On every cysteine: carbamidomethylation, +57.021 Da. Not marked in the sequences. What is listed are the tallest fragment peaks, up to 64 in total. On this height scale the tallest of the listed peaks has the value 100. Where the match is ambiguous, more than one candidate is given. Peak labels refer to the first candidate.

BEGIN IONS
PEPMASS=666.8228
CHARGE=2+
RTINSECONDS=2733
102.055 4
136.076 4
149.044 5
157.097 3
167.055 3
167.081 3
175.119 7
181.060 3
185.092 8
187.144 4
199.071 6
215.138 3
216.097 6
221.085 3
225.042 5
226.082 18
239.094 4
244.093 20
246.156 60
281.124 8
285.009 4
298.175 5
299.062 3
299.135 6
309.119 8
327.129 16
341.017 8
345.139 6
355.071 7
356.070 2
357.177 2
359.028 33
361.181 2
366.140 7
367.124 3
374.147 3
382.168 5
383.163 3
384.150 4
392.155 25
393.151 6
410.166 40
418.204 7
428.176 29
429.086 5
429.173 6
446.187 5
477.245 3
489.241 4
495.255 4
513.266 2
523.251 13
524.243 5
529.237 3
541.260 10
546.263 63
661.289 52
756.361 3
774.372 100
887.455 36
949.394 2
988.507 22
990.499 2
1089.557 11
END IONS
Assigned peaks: y1+ at 175.119, y2+ at 246.156, y3+ at 361.181, y4+ at 418.204, y5+ at 489.241, y6+ at 546.263, y7+ at 661.289, y8+ at 774.372, y9+ at 887.455, y10+ at 988.507, y11+ at 1089.557, b2+ at 244.093, b3+ at 345.139, b4+ at 446.187, y6-NH3+ at 529.237, y8-H2O+ at 756.361, b2-H2O+ at 226.082, b3-H2O+ at 327.129, b4-H2O+ at 428.176, b5-H2O+ at 541.260, a1+ at 102.055, a2+ at 216.097, int. TI-CO at 187.144, int. TI at 215.138, int. IDGA at 357.177
Best candidate: ENTTIIDGAGDAR - secure
Mods: none; Monoisotopic mass: 1331.6317 Da; Mass error: -0.5 ppm; Explained intensity: 65%; Cleavages seen: 11 of 12; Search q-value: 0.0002; Order not shown by the fragments: E1-N2

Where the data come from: Enzyme used for proteolysis: trypsin. Spectra were recorded on Q Exactive HF using HCD fragmentation.